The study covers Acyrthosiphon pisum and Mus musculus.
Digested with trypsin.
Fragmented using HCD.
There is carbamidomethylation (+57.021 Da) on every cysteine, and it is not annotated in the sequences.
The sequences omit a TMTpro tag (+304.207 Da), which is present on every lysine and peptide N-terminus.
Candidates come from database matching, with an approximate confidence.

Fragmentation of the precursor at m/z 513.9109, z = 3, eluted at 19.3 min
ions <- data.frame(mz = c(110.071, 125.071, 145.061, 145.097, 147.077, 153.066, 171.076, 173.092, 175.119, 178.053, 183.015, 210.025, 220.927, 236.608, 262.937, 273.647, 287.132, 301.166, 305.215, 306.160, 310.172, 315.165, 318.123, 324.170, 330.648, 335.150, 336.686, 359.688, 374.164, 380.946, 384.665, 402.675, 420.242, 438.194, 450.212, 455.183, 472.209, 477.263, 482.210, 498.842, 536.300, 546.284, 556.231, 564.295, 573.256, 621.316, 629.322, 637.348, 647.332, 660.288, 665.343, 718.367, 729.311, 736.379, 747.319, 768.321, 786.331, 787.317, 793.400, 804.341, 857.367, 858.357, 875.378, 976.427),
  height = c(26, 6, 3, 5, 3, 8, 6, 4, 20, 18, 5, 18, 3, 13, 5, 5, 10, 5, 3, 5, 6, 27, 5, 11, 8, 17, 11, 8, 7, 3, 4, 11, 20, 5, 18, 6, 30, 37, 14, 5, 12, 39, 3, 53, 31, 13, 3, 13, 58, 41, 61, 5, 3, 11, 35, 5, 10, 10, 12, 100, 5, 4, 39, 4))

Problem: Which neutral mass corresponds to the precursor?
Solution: From (m/z − 1.00728) × 3 we get 1538.711 Da.

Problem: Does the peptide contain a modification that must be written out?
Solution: The answer is yes: deamidation on N1.

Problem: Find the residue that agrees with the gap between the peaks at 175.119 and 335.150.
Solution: Spacing 160.031 -> cysteine (C) with carbamidomethylation, residue mass 160.031.

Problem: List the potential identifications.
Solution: N[+0.9840]GSTAGSSTHCR [firm, 99%]

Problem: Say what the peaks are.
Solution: 110.071 immonium H; 145.061 int(GS); 145.097 int(TA-CO); 173.092 int(TA); 175.119 y1; 236.608 y3 2+; 287.132 y4 2+; 305.215 tag ion; 318.123 y2-NH3; 330.648 y5 2+; 335.150 y2; 374.164 y6 2+; 402.675 y7 2+; 420.242 b1; 438.194 y8 2+; 455.183 y3-NH3; 472.209 y3; 477.263 b2; 536.300 a3; 546.284 b3-H2O; 556.231 y4-NH3; 564.295 b3; 573.256 y4; 637.348 a4; 647.332 b4-H2O; 660.288 y5; 665.343 b4; 718.367 b5-H2O; 729.311 y6-H2O; 736.379 b5; 747.319 y6; 786.331 y7-H2O; 787.317 y7-NH3; 793.400 b6; 804.341 y7; 857.367 y8-H2O; 858.357 y8-NH3; 875.378 y8; 976.427 y9

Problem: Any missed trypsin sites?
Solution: None present.

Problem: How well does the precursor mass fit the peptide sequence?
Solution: The error is +2.6 ppm relative to the theoretical m/z of 513.9095.